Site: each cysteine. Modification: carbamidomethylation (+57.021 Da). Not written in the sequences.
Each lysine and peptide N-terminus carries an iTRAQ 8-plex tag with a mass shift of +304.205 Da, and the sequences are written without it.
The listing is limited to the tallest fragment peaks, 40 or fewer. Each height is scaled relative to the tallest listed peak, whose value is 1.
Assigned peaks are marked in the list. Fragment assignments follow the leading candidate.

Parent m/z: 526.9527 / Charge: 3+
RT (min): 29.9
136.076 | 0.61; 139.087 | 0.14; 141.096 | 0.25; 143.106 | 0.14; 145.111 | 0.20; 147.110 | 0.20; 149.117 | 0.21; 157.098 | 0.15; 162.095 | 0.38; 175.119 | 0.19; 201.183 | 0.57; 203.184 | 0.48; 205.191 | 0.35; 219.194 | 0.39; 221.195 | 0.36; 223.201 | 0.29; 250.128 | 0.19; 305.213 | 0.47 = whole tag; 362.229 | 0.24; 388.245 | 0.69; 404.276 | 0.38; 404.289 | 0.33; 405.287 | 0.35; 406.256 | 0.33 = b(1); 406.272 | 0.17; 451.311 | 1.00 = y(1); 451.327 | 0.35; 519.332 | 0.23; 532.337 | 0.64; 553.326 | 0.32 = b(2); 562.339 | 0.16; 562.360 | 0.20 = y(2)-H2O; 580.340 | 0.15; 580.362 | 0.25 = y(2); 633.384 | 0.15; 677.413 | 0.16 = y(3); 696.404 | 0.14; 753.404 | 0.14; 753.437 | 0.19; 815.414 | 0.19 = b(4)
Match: TFFDSPEK
Confidence in the match: very strong
Elemental formula: C59[13C]14H111N15[15N]2O21 | Calculated mass: 1577.8551 Da | Precursor error: -11.9 ppm | Intensity explained: 24%

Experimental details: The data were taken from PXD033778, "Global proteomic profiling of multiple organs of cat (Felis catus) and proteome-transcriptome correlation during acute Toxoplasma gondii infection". This one is from Felis catus. The sample: time: 7 days post-infection. Enzyme used for proteolysis: trypsin. The mass spectrometer used for acquisition was TripleTOF 5600.